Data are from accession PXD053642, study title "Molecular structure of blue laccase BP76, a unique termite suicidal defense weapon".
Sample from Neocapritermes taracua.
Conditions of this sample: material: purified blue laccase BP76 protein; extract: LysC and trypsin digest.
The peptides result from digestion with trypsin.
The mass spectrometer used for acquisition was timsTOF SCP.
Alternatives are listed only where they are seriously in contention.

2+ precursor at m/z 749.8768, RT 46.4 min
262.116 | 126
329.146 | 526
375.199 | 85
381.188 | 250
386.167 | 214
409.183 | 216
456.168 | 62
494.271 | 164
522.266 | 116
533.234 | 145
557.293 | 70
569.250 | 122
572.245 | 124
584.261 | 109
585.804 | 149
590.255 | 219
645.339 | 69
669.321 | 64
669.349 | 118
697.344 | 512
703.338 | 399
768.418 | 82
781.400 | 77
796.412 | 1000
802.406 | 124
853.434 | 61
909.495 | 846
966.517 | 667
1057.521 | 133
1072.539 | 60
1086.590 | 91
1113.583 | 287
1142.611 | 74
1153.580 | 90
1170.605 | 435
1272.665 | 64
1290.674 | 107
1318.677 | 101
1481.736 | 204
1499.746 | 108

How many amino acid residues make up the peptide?
13 residues long.

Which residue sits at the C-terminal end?
Tyrosine, i.e. Y.

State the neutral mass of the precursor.
In daltons, 1497.739, from (m/z − 1.00728) × 2.

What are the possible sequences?
KPDENIVLGFGFY
Est. probability: 99%

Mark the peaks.
262.12 (int. GFG), 329.15 (y2), 375.20 (int. LGFG), 386.17 (y3), 409.18 (int. GFGF), 456.17 (int. PDEN), 533.23 (y4), 557.29 (b10^2), 569.25 (int. PDENI), 584.26 (b5), 585.80 (b11^2), 590.26 (y5), 669.35 (a6), 697.34 (b6), 703.34 (y6), 768.42 (a7), 796.41 (b7), 802.41 (y7), 909.50 (b8), 966.52 (b9), 1113.58 (b10), 1142.61 (a11), 1153.58 (b11-NH3), 1170.61 (b11)

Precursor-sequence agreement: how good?
Error in ppm: -7.6 (calculated m/z 749.8825).

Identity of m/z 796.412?
m/z 796.412: b7, the first 7 residues (KPDENIV), charge 1+.

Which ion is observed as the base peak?
m/z 796.412 corresponds to b7, i.e. the first 7 residues (KPDENIV), charge 1+.

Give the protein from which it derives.
Laccase BP76 (A0A0S3AND7), residues 427 to 439.